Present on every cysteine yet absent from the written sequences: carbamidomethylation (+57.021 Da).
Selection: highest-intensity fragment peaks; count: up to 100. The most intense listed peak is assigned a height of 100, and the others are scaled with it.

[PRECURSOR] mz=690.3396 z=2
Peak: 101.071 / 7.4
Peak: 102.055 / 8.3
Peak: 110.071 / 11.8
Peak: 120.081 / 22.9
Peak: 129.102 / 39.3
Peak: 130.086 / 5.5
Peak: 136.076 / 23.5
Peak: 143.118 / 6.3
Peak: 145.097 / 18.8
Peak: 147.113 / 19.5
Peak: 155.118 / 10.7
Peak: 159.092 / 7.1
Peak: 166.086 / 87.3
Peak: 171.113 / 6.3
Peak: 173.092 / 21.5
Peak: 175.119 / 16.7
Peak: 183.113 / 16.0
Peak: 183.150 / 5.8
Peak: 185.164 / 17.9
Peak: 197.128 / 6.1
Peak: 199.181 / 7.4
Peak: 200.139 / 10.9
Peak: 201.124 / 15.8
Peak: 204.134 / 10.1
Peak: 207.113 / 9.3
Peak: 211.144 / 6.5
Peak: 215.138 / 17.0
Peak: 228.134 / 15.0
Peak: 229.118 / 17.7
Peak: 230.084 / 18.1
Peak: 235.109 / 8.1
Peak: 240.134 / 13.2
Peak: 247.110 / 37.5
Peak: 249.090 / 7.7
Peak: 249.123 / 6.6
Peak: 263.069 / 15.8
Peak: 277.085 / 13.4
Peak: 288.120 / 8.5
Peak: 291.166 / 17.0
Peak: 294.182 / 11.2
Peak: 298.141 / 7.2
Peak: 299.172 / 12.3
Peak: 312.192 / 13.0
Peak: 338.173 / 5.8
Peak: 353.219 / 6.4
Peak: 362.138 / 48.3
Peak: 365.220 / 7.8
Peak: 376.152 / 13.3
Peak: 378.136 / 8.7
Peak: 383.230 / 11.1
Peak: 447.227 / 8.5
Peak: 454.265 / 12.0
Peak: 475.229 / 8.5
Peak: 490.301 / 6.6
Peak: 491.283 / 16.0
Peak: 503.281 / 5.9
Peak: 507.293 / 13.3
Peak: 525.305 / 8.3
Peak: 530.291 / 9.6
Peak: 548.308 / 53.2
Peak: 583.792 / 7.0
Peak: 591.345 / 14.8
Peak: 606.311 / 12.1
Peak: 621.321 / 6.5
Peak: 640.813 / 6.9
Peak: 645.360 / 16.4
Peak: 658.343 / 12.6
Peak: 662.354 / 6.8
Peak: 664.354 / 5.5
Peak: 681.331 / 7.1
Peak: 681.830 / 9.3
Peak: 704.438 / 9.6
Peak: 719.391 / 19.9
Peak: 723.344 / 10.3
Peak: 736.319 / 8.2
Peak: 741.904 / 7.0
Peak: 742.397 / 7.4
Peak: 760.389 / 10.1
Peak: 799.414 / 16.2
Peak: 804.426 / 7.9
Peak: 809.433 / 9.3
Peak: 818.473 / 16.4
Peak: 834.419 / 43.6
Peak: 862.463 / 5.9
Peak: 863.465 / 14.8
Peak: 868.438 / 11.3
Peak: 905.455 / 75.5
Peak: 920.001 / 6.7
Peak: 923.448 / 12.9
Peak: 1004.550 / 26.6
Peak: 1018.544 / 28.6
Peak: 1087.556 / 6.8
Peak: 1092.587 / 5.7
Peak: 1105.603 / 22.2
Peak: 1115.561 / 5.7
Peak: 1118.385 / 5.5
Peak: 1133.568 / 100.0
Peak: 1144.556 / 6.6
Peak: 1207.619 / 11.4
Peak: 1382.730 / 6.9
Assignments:
| m/z | ion |
|---|---|
| 147.113 | y1 |
| 204.134 | y2 |
| 291.166 | y3 |
| 491.283 | y5 |
| 606.311 | y6 |
| 719.391 | y7 |
| 834.419 | y8 |
| 905.455 | y9 |
| 1018.544 | y10 |
| 1133.568 | y11 |
| 640.813 | y12(2+) |
| 247.110 | b2 |
| 362.138 | b3 |
| 475.229 | b4 |
| 129.102 | y1-18 |
| 130.086 | y1-17 |
| 1115.561 | y11-18 |
| 183.113 | b2-64 |
| 298.141 | b3-64 |
| 447.227 | a4 |
| 658.343 | precursor-64(2+) |
| 681.331 | precursor-18(2+) |
| 681.830 | precursor-17(2+) |
| 376.152 | int M(+15.99)DL |
Proposed peptide: VM(+15.99)DLADLDSLSGK
Est. probability: 99%
PTMs: oxidation on M2 | Molecular formula: C57H98N14O23S | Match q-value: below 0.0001 | Precursor neutral mass: 1378.665 Da | Residues the ladder does not order: S9-L10

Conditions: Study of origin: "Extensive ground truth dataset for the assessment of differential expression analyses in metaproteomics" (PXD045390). enzyme=trypsin. Acquisition details: instrument Orbitrap Exploris 480, fragmentation HCD.